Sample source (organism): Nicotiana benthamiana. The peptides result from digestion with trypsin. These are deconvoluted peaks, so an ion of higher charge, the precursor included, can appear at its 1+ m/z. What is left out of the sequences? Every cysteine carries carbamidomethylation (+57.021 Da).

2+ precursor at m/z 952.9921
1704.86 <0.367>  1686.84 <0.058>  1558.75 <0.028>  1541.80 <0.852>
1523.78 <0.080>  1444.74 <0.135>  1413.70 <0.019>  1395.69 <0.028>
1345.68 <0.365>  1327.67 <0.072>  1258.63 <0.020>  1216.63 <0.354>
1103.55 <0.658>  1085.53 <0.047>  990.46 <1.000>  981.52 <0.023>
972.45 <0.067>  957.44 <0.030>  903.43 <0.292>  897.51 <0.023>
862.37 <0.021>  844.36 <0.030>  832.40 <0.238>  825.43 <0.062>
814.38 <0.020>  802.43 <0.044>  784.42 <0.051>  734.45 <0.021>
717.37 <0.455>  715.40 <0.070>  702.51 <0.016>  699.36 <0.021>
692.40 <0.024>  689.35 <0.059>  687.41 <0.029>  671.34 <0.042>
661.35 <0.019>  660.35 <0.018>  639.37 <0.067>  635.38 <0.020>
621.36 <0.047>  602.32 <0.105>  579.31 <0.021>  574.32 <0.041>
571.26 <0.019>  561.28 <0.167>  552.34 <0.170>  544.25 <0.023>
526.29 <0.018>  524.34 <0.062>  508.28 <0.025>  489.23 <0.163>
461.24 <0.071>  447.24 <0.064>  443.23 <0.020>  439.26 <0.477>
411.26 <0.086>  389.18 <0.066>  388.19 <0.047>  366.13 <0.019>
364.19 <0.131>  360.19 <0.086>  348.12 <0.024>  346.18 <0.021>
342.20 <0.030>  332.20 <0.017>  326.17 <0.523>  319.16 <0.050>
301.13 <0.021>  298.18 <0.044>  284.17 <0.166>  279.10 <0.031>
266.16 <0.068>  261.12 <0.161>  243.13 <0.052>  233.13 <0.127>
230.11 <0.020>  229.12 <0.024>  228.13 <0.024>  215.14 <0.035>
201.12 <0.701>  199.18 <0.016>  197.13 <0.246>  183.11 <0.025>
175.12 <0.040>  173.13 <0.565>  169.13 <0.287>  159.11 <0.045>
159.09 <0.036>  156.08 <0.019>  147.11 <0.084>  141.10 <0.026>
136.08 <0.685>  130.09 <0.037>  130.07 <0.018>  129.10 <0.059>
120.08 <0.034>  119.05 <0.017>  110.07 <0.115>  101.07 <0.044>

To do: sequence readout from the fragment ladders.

The precursor m/z of 952.9921 at charge 2+ translates to a neutral mass of 1903.970 Da.

We read the y series from the C-terminus, starting from water plus a proton (19.018):
y1 147.11: +128.09 = K
y2 284.17: +137.06 = H
y3 447.24: +163.07 = Y
y4 561.28: +114.04 = N
y5 660.35: +99.07 = V
y6 717.37: +57.02 = G
y7 832.40: +115.03 = D
y8 903.43: +71.03 = A
y9 990.46: +87.03 = S
y10 1103.55: +113.09 = L/I
y11 1216.63: +113.08 = L/I
y12 1345.68: +129.05 = E
y13 1444.74: +99.06 = V
y14 1541.80: +97.06 = P
y15 1704.86: +163.06 = Y
The whole peptide (MH+) lies 200.12 above the last y ion, matching possibly L/I + S, or T + V

b series from the N-terminal end, starting value H+ (1.007):
b2 201.12: +200.11 = possibly L/I + S, or T + V
b3 364.19: +163.07 = Y
b4 461.24: +97.05 = P
b6 689.35: +228.11 = possibly D + L/I, or E + V, or M + P
b7 802.43: +113.08 = L/I

These singly charged ions give only part of the sequence: (200.11 Da)YPVELLSADGVNYHK. L = Leu or Ile.

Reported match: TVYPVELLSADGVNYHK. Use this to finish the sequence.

TV weighs 200.116, for the gap of 200.11.
Total: 1903.968 Da calculated, 1903.970 Da from the precursor.

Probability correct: 0.99
Annotation:
m/z 110.07: imm H
m/z 129.10: y1-H2O
m/z 130.09: y1-NH3
m/z 136.08: imm Y
m/z 147.11: y1
m/z 169.13: PV-CO internal
m/z 173.13: a2
m/z 183.11: b2-H2O
m/z 197.13: PV internal
m/z 201.12: b2
m/z 215.14: EL-CO internal
m/z 229.12: VE internal
m/z 233.13: YP-CO internal
m/z 243.13: EL internal
m/z 261.12: YP internal
m/z 266.16: y2-H2O
m/z 284.17: y2
m/z 301.13: YH internal
m/z 326.17: PVE internal
m/z 346.18: b3-H2O
m/z 360.19: VYP internal
m/z 364.19: b3
m/z 439.26: PVEL internal
m/z 443.23: b4-H2O
m/z 447.24: y3
m/z 461.24: b4
m/z 489.23: YPVE internal
m/z 544.25: y4-NH3
m/z 552.34: PVELL internal
m/z 561.28: y4
m/z 639.37: PVELLS internal
m/z 660.35: y5
m/z 661.35: a6
m/z 671.34: b6-H2O
m/z 689.35: b6
m/z 717.37: y6
m/z 784.42: b7-H2O
m/z 802.43: b7
m/z 814.38: y7-H2O
m/z 832.40: y7
m/z 897.51: b8-H2O
m/z 903.43: y8
m/z 972.45: y9-H2O
m/z 990.46: y9
m/z 1085.53: y10-H2O
m/z 1103.55: y10
m/z 1216.63: y11
m/z 1327.67: y12-H2O
m/z 1345.68: y12
m/z 1444.74: y13
m/z 1523.78: y14-H2O
m/z 1541.80: y14
m/z 1686.84: y15-H2O
m/z 1704.86: y15